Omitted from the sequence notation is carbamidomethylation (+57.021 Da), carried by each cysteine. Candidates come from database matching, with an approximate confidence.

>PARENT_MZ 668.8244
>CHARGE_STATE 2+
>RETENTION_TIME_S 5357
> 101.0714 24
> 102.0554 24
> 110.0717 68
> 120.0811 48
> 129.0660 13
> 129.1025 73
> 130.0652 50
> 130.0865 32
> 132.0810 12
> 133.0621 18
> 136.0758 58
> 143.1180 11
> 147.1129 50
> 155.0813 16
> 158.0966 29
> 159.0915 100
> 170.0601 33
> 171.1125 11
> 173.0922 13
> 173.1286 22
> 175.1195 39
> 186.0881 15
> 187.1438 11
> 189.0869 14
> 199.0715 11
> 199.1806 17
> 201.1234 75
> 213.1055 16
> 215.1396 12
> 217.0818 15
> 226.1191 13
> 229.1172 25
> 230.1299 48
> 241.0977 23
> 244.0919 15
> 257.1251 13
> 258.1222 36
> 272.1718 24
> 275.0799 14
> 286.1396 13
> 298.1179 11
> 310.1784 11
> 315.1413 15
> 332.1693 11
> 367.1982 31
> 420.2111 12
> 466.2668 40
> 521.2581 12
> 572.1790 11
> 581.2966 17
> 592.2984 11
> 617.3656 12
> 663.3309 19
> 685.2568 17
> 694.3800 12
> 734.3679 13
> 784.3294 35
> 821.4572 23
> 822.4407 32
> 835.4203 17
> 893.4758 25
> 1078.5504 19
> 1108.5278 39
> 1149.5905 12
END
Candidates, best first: {"VEGDDGFEVITR": "very likely"}
Modifications: none | Monoisotopic mass: 1335.6307 Da | Error: +2.7 ppm | Matched intensity: 19% | Cleavages seen: 5 of 11 | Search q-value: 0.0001 | Protein match: Aspartate dehydrogenase domain-containing protein (CELE_F17C8.9, C0P278) | Residues the ladder does not order: V1-E2, G6-F7, E8-T11
What each peak is:
* 102.0554 = immonium E
* 120.0811 = immonium F
* 175.1195 = y(1)
* 201.1234 = a(2)
* 229.1172 = b(2)
* 286.1396 = b(3)
* 617.3656 = y(5)
* 821.4572 = y(7)
* 1108.5278 = y(10)
Probable second peptide in the scan: WAGQAGALDVGYK, charge 2, m/z 668.34; its peaks: y(1) 147.1129, b(2) 258.1222, y(2) 310.1784, y(3) 367.1982, y(4) 466.2668, y(5) 581.2966, y(6) 694.3800, y(8) 822.4407, y(9) 893.4758, y(11) 1078.5504, y(12) 1149.5905

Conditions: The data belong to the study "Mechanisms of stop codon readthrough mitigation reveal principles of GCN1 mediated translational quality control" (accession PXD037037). Organisms in this study: Caenorhabditis elegans and Homo sapiens. For digestion, trypsin was used. Measured on Q Exactive HF (HCD).